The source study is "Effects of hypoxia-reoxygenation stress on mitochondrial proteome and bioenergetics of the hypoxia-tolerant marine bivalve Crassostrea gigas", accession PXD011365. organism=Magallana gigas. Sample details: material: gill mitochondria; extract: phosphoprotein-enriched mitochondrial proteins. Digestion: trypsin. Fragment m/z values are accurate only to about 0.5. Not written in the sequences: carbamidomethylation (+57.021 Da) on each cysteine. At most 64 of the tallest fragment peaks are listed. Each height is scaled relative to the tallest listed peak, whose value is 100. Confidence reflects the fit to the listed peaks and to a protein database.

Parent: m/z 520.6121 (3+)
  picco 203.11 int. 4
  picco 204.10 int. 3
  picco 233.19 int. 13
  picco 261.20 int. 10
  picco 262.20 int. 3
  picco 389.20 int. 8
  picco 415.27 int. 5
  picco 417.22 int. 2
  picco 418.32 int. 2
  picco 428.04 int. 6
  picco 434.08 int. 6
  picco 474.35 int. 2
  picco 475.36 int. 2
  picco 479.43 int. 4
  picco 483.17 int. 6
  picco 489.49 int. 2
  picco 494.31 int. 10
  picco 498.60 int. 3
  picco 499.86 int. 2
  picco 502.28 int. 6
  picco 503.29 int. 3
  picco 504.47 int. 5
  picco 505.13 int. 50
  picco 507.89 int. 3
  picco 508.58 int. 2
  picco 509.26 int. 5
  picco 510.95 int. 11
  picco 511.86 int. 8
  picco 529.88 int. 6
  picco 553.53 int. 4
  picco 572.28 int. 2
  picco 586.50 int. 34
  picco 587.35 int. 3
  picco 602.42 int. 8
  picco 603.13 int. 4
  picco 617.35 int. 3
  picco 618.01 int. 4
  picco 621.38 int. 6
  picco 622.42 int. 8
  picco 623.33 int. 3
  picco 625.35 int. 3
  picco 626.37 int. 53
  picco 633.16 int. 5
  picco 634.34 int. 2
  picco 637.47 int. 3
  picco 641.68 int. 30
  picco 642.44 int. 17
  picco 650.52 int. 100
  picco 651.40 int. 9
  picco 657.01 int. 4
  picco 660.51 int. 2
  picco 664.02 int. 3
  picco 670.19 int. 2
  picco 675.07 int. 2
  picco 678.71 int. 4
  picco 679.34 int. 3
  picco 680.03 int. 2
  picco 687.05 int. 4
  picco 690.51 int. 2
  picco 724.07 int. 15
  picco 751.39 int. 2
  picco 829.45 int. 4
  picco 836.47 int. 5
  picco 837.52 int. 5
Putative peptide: IFQITQPHLYDGK - 99%
Mods: none | Theoretical neutral mass: 1558.8144 Da | Precursor error: +0.1 ppm | Intensity explained: 41% | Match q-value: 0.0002 | Neutral mass: 1558.814 Da
Annotated peaks: y7 829.45; y9++ 529.88; y10++ 586.50; y11++ 650.52; y12++ 724.07; b2 261.20; b3 389.20; b4 502.28; a2 233.19; y11-H2O++ or y11-NH3++ 641.68